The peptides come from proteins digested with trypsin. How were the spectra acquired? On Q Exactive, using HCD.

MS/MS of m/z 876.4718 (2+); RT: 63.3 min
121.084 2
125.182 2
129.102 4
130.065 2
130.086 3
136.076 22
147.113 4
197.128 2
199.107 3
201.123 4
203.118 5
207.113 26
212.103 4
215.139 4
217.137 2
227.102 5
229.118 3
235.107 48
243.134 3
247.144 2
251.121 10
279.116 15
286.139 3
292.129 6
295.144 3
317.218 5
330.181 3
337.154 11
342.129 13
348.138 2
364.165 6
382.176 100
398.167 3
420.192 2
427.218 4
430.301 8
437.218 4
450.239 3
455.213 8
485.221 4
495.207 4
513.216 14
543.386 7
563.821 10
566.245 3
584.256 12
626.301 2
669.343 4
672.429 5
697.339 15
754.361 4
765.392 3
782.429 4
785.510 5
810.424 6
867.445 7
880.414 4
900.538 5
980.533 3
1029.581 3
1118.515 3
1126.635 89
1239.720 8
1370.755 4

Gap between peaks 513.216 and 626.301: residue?
The residue mass of leucine or isoleucine (L/I) is 113.084, which matches the gap of 113.085.

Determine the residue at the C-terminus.
Lysine [K].

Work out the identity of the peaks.
147.11 (y1 +K); 317.22 (y3 +GL); 430.30 (y4 +L); 543.39 (y5 +L); 672.43 (y6 +E); 785.51 (y7 +I); 900.54 (y8 +D); 1029.58 (y9 +E); 1126.64 (y10 +P); 563.82 (y10²⁺); 1239.72 (y11 +I); 1370.76 (y12 +M); 235.11 (b2 +SF); 382.18 (b3 +F); 513.22 (b4 +M); 626.30 (b5 +I); 129.10 (y1-H2O); 130.09 (y1-NH3); 364.17 (b3-H2O); 495.21 (b4-H2O); 207.11 (a2); 485.22 (a4); 199.11 (internal PE-CO); 201.12 (internal DI-CO); 215.14 (internal IE-CO); 227.10 (internal PE); 229.12 (internal DI); 243.13 (internal IE); 251.12 (internal FM-CO); 279.12 (internal FM); 295.14 (internal FF); 342.13 (internal PED); 455.21 (internal IPED); 584.26 (internal PEDIE); 697.34 (internal PEDIEL)

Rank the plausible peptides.
SFFMIPEDIELLGLK
Confidence: 99%